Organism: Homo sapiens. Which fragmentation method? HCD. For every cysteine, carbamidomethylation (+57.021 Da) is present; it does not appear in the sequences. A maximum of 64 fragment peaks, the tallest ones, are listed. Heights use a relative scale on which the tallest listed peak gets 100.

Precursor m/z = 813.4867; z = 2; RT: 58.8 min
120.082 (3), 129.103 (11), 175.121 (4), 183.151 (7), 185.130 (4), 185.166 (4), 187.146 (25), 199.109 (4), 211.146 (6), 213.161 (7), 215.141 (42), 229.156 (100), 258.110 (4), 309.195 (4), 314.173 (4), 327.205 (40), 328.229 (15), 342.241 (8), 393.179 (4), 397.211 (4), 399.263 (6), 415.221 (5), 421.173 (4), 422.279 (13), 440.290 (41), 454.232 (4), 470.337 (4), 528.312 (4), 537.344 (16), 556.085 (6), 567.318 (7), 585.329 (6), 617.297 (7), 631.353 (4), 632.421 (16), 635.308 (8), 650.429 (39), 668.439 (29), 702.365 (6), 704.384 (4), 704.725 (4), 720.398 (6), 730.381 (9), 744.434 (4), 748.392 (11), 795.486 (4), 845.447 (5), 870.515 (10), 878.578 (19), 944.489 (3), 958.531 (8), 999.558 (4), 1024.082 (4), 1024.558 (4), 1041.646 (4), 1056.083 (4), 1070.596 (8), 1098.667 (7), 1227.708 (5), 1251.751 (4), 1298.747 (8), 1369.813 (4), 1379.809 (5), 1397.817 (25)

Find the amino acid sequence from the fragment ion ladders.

Precursor at m/z 813.4867 and 2+, hence neutral mass 1624.959 Da.

y series, read from the C-terminus, beginning at water plus a proton (19.018):
y2 229.156: +210.138 = tentatively L/I + P, order unknown
y3 342.241: +113.085 = L/I
y4 470.337: +128.096 = K
y6 668.439: +198.102 = tentatively P + T, order unknown
y8 878.578: +210.139 = tentatively L/I + P, order unknown
y9 1041.646: +163.068 = Y
y10 1098.667: +57.021 = G
y11 1227.708: +129.041 = E
y12 1298.747: +71.039 = A
From the end of the y ladder to the whole peptide (MH+): 327.22 = a stretch of undetermined residues

From the N-terminus, the b series, with one proton (1.007) as its origin:
b2 215.141: +214.134 = tentatively L/I + T, order unknown
b3 328.229: +113.088 = L/I
b4 399.263: +71.034 = A
b5 528.312: +129.049 = E
b6 585.329: +57.017 = G
b7 748.392: +163.063 = Y
b8 845.447: +97.055 = P
b9 958.531: +113.084 = L/I
b? 1397.817: +439.286 = a stretch of undetermined residues
Last b ion to MH+ minus water: 210.14 = tentatively L/I + P, order unknown

Result: <gap 214.134>LAEGYPL<gap 198.102>KL<gap 210.138>, incomplete where a mass is shown. Mass does not tell L from I, so L stands for either.

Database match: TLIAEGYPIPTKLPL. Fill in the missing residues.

Gap 214.134 -> TL (214.132)
Gap 198.102 -> PT (198.100)
Gap 210.138 -> PL (210.137)
Whole peptide: calculated 1624.944 Da, measured 1624.959.

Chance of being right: 99%
Marked peaks:
int IA	185.130
a2	187.146
int PT	199.109
y2-18	211.146
b2	215.141
y2	229.156
int AEG	258.110
int PTK-18	309.195
int IAE	314.173
int PTK	327.205
b3	328.229
y3	342.241
b4	399.263
int AEGY	421.173
int IPTK	440.290
y4	470.337
b5	528.312
int PIPTK	537.344
b6-18	567.318
b6	585.329
y6-18	650.429
y6	668.439
a7	720.398
b7-18	730.381
b7	748.392
b8	845.447
y8	878.578
b9	958.531
y9	1041.646
y10	1098.667
y11	1227.708
y12	1298.747
a13	1369.813
b13-18	1379.809
b13	1397.817